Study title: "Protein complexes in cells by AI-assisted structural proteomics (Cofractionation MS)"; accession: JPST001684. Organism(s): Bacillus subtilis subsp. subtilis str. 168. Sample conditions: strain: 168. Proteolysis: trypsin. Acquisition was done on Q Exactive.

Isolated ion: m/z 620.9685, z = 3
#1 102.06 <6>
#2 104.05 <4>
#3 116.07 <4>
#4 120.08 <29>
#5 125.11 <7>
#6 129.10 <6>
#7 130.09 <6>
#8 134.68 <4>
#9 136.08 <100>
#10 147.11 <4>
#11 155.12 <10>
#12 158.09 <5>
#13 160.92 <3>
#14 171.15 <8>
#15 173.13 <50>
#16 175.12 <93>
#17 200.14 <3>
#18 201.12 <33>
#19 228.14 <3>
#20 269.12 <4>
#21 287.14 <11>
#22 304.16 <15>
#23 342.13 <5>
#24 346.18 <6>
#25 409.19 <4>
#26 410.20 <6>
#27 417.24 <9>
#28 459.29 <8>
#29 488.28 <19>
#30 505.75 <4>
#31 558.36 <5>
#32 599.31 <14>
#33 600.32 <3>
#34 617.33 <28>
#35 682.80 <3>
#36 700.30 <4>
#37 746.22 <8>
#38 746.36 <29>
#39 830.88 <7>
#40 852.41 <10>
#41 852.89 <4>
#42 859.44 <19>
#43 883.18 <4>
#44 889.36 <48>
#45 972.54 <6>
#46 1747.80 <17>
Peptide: LSYATSLDLLEEAIER with a calcium ion in place of two protons (+37.947 Da); the site is not settled (prob. 0.90)
Protein's organism: Bacillus subtilis
Measured neutral mass: 1859.884 Da
Marked peaks:
102.06,E immonium
136.08,Y immonium
158.09,y1-NH3
173.13,a2
175.12,y1
201.12,b2
287.14,y2-NH3
304.16,y2
346.18,b3-H2O
417.24,y3
488.28,y4
599.31,y5-H2O
617.33,y5
746.36,y6
830.88,y14²⁺
859.44,y7
889.36,b8
972.54,y8
1747.80,y15